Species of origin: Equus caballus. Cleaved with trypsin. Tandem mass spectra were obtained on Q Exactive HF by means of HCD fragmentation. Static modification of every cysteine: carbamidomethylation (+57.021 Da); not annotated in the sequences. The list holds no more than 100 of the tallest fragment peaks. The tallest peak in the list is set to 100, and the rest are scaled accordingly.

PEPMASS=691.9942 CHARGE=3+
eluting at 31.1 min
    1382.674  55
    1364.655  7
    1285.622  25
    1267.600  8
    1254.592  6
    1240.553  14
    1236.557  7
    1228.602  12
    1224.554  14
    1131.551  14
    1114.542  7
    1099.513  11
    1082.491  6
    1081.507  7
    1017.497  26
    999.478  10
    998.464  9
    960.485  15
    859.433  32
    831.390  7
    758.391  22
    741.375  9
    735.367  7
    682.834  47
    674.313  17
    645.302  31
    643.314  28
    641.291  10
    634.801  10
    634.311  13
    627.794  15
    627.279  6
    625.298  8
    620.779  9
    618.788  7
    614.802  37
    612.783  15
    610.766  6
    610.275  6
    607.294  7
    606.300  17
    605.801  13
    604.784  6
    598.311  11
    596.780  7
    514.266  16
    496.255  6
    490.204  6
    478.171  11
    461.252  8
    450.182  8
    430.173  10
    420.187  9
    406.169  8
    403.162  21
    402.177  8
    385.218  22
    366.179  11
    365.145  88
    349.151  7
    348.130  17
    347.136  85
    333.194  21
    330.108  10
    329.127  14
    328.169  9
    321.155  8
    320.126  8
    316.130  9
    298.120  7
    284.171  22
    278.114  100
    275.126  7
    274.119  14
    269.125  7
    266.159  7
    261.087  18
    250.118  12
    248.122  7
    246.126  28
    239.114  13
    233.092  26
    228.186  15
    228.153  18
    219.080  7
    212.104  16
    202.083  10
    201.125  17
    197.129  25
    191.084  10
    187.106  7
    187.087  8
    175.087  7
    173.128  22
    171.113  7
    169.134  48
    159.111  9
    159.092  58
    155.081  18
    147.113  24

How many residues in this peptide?
Peptide length = 19 residues.

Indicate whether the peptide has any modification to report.
None to report.

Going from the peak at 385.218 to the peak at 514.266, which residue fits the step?
The observed gap, 129.048, agrees with the residue mass of glutamate (E), 129.043.

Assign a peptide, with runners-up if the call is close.
1. YNSMPVPGPNGTTLMETHK (99%)

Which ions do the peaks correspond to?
{"y1": 147.113, "int(PG)": 155.081, "int(PV-CO)": 169.134, "int(SM-CO)": 191.084, "int(PV)": 197.129, "int(NS)": 202.083, "int(PN)": 212.104, "int(SM)": 219.080, "int(TH)": 239.114, "a2": 250.118, "b2-NH3": 261.087, "y2-H2O": 266.159, "int(GPN)": 269.125, "b2": 278.114, "y2": 284.171, "int(SMP-H2O)": 298.120, "int(SMP)": 316.130, "int(MPV)": 328.169, "b3-H2O": 347.136, "b3": 365.145, "int(PGPN)": 366.179, "y3": 385.218, "int(NSMP)": 430.173, "b4-H2O": 478.171, "y4-H2O": 496.255, "y4": 514.266, "y11-H2O^2+": 605.801, "y11-NH3^2+": 606.300, "y11^2+": 614.802, "y12-H2O^2+": 634.311, "y12-NH3^2+": 634.801, "y12^2+": 643.314, "y5": 645.302, "y13-H2O^2+": 682.834, "y14^2+": 741.375, "y6": 758.391, "y7": 859.433, "y8": 960.485, "y9-H2O": 999.478, "y9": 1017.497, "y10": 1131.551, "y11": 1228.602, "y12-H2O": 1267.600, "y12": 1285.622, "y13-H2O": 1364.655, "y13": 1382.674}